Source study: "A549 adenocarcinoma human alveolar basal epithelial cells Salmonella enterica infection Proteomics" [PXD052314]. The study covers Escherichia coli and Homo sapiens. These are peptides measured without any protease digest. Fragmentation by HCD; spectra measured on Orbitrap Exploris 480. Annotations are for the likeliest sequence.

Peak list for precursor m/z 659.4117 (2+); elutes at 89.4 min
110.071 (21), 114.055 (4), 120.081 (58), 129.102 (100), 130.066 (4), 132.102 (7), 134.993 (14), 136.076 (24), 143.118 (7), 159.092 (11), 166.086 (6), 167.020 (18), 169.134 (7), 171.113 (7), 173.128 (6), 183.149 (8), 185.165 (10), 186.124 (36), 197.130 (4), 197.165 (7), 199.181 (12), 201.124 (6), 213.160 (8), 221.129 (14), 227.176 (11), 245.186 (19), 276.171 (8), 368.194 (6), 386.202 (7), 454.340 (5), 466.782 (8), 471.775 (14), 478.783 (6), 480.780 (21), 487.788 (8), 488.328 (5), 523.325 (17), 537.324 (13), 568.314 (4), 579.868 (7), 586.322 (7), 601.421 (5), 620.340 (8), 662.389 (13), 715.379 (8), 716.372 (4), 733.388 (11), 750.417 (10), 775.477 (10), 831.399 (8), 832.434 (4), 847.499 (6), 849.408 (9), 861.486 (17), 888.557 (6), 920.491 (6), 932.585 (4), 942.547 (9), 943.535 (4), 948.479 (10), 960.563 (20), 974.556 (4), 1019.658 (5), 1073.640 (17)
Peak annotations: 132.102 y1 | 245.186 y2 | 1019.658 y9 | 114.055 b1 | 386.202 b4 | 586.322 b6 | 733.388 b7 | 861.486 b8 | 960.563 b9 | 480.780 b9^2 | 1073.640 b10 | 537.324 b10^2 | 227.176 y2-H2O | 368.194 b4-H2O | 568.314 b6-H2O | 715.379 b7-H2O | 716.372 b7-NH3 | 942.547 b9-H2O | 943.535 b9-NH3 | 471.775 b9-H2O^2 | 454.340 int KVIL | 488.328 int LFKV | 120.081 imm(F)
Best candidate: [Acetyl]-AGKSSLFKVILL (near certain)
Modifications: acetylation on the N-terminus
Elemental formula: C63H108N14O16
Calculated mass: 1316.8068 Da
Matched intensity: 36%
From protein: Ras-related protein Rab-9A (RAB9A, P51151)
Observed mass: 1316.809 Da